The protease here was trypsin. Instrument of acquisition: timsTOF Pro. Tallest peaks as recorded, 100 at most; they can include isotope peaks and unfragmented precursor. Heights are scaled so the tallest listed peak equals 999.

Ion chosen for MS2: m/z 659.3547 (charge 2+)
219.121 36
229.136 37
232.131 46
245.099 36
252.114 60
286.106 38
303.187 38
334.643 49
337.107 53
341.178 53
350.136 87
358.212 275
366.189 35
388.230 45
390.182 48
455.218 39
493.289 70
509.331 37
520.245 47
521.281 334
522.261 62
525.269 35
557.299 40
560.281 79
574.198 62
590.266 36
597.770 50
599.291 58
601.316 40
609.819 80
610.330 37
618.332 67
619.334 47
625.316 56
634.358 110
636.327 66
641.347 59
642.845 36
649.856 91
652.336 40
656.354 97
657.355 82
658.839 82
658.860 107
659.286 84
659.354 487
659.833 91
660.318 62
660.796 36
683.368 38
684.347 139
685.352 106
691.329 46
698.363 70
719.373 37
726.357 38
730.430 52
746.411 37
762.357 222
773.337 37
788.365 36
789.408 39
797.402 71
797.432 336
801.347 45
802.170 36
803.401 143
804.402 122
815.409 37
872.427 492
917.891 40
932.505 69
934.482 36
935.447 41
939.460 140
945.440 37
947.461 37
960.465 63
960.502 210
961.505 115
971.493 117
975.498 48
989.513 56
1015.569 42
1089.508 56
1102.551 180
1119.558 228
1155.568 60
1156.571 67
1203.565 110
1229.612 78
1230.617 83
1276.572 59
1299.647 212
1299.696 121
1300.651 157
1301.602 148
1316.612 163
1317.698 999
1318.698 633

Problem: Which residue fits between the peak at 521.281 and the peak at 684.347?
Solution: The separation is 163.066, consistent with tyrosine (Y) at residue mass 163.063.

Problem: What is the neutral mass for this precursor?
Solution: M = (m/z − 1.00728) × 2 = 1316.695 Da.

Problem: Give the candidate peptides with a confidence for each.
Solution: VVANHYIYPNK (very high)

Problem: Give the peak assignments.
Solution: 341.18 [y3-NH3], 358.21 [y3], 493.29 [a5], 521.28 [b5], 560.28 [y9^2], 609.82 [y10^2], 634.36 [y5], 656.35 [a6], 657.36 [a6 iso1], 659.35 [prec^2], 684.35 [b6], 685.35 [b6 iso1], 797.43 [b7], 932.51 [a8], 934.48 [y7], 960.50 [b8], 961.51 [b8 iso1], 1119.56 [y9], 1317.70 [prec], 1318.70 [prec iso1]

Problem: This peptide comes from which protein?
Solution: Ran-specific GTPase-activating protein 1, putative (PBANKA_0721700, A0A509AIX6), residues 87 to 97.

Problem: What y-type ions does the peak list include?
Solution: y3, y5, y7, y9 and y10.

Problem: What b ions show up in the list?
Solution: b5, b6, b7 and b8.

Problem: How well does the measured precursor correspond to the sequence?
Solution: +5.4 ppm, based on a calculated m/z of 659.3511.